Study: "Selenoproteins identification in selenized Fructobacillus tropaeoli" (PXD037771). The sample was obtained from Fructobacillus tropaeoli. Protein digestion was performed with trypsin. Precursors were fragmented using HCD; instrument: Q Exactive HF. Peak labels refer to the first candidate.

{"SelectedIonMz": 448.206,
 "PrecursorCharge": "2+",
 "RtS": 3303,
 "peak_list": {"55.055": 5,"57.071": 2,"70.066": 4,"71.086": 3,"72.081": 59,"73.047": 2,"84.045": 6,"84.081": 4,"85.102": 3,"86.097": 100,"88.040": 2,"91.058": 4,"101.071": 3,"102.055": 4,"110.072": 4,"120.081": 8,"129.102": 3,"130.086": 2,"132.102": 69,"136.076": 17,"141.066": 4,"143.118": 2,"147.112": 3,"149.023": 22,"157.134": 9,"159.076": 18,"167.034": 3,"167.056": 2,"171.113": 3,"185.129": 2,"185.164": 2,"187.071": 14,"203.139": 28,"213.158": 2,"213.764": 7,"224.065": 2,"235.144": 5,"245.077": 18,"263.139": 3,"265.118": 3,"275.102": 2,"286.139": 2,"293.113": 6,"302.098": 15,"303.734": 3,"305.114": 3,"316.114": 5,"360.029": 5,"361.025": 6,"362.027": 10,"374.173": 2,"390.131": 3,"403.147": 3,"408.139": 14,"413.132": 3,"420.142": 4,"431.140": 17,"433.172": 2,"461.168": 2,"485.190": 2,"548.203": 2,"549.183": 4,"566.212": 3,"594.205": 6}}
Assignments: 132.102 y1 +L, 203.139 y2 +A, 187.071 b2 +DA, 302.098 b3 +D, 431.140 b4 +E, 594.205 b5 +Y, 185.129 y2-H2O, 413.132 b4-H2O, 88.040 a1, 159.076 a2, 403.147 a4, 566.212 a5, 143.118 int VA-CO, 171.113 int VA, 235.144 int YV-CO, 245.077 int DE, 263.139 int YV, 265.118 int EY-CO, 275.102 int EY-H2O, 293.113 int EY, 316.114 int ADE, 390.131 int DEY-H2O, 408.139 int DEY, 72.081 V immonium, 84.045 E-H2O immonium, 86.097 L/I immonium, 102.055 E immonium, 136.076 Y immonium
Proposed peptide: DADEYVAL
Conf.: confident
PTMs: none; Calculated mass: 894.3971 Da; Share of listed intensity explained: 75%; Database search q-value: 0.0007; Source protein: Acetylornithine deacetylase/Succinyl-diaminopimelate desuccinylase or related deacylase (ArgE) (FTRO_0013150, A0A3F3H6M6); Neutral mass: 894.397 Da; Specificity: one end was not made by the enzyme